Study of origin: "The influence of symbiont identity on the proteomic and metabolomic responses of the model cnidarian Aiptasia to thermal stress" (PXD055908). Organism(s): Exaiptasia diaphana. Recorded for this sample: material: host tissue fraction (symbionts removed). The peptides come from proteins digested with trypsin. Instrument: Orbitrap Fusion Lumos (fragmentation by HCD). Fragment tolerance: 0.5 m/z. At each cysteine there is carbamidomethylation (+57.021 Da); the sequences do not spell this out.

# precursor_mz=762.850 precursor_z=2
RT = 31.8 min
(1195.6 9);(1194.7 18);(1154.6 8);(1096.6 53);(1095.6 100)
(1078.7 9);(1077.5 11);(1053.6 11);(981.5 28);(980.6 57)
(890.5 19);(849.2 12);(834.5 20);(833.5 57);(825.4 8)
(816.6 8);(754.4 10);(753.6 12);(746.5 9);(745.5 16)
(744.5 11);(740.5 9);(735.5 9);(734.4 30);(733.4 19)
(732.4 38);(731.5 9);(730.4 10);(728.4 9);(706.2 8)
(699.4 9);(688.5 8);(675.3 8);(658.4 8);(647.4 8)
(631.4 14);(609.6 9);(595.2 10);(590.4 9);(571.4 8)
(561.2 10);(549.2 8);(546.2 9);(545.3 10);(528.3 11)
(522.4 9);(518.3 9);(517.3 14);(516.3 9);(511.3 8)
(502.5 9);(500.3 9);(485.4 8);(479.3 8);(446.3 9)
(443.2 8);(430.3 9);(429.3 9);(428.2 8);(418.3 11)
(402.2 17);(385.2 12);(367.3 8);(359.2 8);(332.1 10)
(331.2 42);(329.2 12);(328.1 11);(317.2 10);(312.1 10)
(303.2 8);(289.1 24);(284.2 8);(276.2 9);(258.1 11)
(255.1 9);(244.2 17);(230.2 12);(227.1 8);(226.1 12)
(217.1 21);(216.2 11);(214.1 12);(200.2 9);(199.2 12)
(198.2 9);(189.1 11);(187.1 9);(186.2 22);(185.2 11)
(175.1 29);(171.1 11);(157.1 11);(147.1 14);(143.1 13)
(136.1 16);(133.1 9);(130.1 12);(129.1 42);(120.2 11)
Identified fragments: y1+ 175.1; y3+ 418.3; y4+ 517.3; y5+ 631.4; y6+ 732.4; y7+ 833.5; y8+ 980.6; y9+ 1095.6; y10+ 1194.7; b2+ 217.1; b3+ 331.2; b4+ 430.3; b5+ 545.3; y1-H2O+ 157.1; y4-NH3+ 500.3; y7-NH3+ 816.6; y9-H2O+ 1077.5; b2-H2O+ 199.2; b5-NH3+ 528.3; b6-NH3+ 675.3; a2+ 189.1; a3+ 303.2; a4+ 402.2; immonium F 120.2; y6+ isotope 733.4; y7+ isotope 834.5; y8+ isotope 981.5; y9-H2O+ isotope 1078.7; y9+ isotope 1096.6; y10+ isotope 1195.6
Peptide: TDNVDFTTNVNER
Probability correct: 99%
Other contenders: nothing close
Mods: none | Share of listed intensity explained: 46% | Bonds covered: 10 of 12 | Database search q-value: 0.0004 | Source protein: Dystroglycan 1 (A0A913WY11) | Position in protein: 665-677 | Taxon: Exaiptasia diaphana | Observed mass: 1523.685 Da